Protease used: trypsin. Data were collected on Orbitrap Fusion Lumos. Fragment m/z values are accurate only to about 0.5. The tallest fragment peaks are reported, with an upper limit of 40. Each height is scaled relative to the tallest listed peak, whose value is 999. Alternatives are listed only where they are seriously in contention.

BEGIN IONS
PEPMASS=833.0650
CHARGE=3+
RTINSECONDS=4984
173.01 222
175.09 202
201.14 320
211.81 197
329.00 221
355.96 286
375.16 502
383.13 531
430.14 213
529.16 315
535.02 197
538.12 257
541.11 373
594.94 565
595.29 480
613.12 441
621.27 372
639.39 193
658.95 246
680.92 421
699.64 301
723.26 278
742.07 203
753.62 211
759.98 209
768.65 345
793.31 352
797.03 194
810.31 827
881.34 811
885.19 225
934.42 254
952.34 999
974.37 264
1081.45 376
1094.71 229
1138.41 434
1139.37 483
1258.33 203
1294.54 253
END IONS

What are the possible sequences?
#1 TVTVQGSQAEADATGEAASQGYVTR 0.99

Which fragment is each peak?
a2 173.01, y1 175.09, b2 or b4^2+ 201.14, y3 375.16, b4-18 383.13, b5 529.16, y4 538.12, y10^2+ 541.11, y5 595.29, b15-18^2+ 699.64, y6 723.26, y7-17 793.31, y7 810.31, y8 881.34, y9-18 934.42, y9 952.34, y10 1081.45, y11 1138.41

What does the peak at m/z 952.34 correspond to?
The ion observed at m/z 952.34 is y9. It represents the last 9 residues (AASQGYVTR), charge 1+.

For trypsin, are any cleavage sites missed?
There are none.

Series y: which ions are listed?
y1, y3, y4, y5, y6, y7, y8, y9, y10 and y11.

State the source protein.
Putative TonB-dependent outer membrane receptor (PHG028, Q7WXT8), residues 76 to 100 (shared; other genes: 1).